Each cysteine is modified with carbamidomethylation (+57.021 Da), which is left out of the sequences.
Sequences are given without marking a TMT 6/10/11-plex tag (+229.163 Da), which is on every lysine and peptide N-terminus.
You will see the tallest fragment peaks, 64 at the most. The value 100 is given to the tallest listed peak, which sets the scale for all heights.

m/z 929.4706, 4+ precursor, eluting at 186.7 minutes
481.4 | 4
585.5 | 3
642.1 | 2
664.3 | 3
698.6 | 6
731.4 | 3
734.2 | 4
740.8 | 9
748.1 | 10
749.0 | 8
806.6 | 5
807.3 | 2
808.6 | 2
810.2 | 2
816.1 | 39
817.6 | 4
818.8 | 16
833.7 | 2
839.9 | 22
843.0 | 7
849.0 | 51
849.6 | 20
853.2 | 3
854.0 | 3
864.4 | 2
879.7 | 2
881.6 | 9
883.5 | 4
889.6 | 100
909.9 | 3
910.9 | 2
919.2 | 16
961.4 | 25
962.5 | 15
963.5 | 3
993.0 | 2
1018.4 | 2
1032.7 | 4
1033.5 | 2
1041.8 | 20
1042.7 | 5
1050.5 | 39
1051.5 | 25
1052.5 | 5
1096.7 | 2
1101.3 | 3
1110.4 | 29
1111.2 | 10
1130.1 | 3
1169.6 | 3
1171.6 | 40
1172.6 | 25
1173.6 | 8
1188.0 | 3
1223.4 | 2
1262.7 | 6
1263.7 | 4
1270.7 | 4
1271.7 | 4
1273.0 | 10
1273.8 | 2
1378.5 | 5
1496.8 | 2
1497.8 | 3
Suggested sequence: VYQWEDPDSKLFDHPEVPIPAESESVSR
P(correct): 99%
Also possible: -
PTMs: only the fixed ones
Formula: C162[13C]8H254N38[15N]2O53
Theoretical neutral mass: 3713.8619 Da
Error: -2.3 ppm
Matched intensity: 74%
Cleavages seen: 11 of 27
Precursor neutral mass: 3713.853 Da
Explained peaks: 889.6 is y22^3+ | 849.0 is b17^3+ | 1171.6 is y11 | 1050.5 is b6 | 816.1 is b16^3+ | 1110.4 is b14^2+ | 1172.6 is y11 isotope | 1051.5 is b6 isotope | 961.4 is y9 | 1041.8 is b13^2+ | 818.8 is y20^3+ | 919.2 is b19^3+ | 962.5 is y9 isotope | 1273.0 is b17^2+ | 740.8 is b14^3+ or y14-NH3^2+ | 881.6 is b18^3+ | 1262.7 is b8 | 806.6 is b4 | 817.6 is y15^2+ | 1263.7 is b8 isotope | 481.4 is y9^2+ | 1270.7 is y12 | 664.3 is y6 | 1496.8 is y14 | 1223.4 is b16^2+ | 864.4 is y8

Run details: The sample derives from Rattus norvegicus. The sample: strain: Han Wistar (RjHan:WI); time: 12 weeks on diet; diet: CDAA and CSAA animals mixed in one TMT plex. Proteolysis was carried out with trypsin. The instrument was Orbitrap Fusion Lumos, and the fragmentation method was CID. Low-resolution MS/MS; allow 0.5 m/z on fragment masses.